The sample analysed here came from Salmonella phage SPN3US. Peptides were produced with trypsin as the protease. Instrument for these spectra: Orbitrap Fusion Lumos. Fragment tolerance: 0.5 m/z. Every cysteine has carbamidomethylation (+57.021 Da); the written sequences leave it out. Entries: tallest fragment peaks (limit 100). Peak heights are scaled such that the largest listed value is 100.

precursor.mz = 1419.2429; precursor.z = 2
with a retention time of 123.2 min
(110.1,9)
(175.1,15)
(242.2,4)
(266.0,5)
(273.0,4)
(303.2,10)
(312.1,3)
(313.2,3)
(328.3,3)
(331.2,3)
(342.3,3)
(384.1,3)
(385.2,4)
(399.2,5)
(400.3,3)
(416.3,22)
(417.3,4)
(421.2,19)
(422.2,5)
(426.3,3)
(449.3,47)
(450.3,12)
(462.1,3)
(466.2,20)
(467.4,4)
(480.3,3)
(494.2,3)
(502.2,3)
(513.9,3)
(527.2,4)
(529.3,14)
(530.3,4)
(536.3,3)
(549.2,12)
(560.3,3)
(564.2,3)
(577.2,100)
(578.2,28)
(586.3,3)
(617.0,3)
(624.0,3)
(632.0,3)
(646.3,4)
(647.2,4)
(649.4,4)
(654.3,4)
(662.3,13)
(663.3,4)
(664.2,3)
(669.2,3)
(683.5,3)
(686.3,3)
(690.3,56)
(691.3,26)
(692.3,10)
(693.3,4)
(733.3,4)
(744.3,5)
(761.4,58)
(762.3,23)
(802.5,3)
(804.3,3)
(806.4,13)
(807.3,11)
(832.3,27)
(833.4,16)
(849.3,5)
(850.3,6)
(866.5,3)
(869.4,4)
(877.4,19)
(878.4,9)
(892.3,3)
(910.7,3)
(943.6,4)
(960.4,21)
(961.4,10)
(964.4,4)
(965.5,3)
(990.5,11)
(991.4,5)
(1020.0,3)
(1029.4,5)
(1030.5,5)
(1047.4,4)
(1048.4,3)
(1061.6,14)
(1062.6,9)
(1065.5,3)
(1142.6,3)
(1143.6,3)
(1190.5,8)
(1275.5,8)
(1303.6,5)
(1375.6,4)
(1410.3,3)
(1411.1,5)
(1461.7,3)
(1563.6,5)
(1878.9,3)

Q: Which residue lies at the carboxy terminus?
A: Arginine, written R.

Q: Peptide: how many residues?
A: It contains 26 residues.

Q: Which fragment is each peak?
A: y1+ +R (175.1) | y2+ +Q (303.2) | y3+ +I (416.3) | y4+ +I (529.3) | y5+ +Y (692.3) | y6+ +N (806.4) | y7+ +A (877.4) | y8+ +L (990.5) | y9+ +A (1061.6) | y10+ +E (1190.5) | y11+ +L (1303.6) | y13+ +SA (1461.7) | b3+ +[-17.0265]-QSL (312.1) | b4+ +H (449.3) | b5+ +Q (577.2) | b6+ +L (690.3) | b7+ +A (761.4) | b8+ +A (832.3) | b9+ +Q (960.4) | b10+ +S (1047.4) | b12+ +LD (1275.5) | y3-NH3+ (399.2) | b5-NH3+ (560.3) | b7-NH3+ (744.3) | b10-H2O+ (1029.4) | b11-H2O+ (1142.6) | b11-NH3+ (1143.6) | a4+ (421.2) | a5+ (549.2) | a6+ (662.3) | a7+ (733.3) | a8+ (804.3) | parent-H2O++ (1410.3) | immonium H (110.1) | y3+ iso1 (417.3) | b4+ iso1 (450.3) | y4+ iso1 (530.3) | b5+ iso1 (578.2) | b6+ iso1 (691.3) | y5+ iso1 (693.3) | b7+ iso1 (762.3) | b8+ iso1 (833.4) | y7+ iso1 (878.4) | b9+ iso1 (961.4) | y8+ iso1 (991.4) | b10+ iso1 (1048.4) | y9+ iso1 (1062.6)

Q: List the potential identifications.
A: [-17.0265]-QSLHQLAAQSLDTSALEALANYIIQR
Assignment confidence: confident

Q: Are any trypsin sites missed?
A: None present.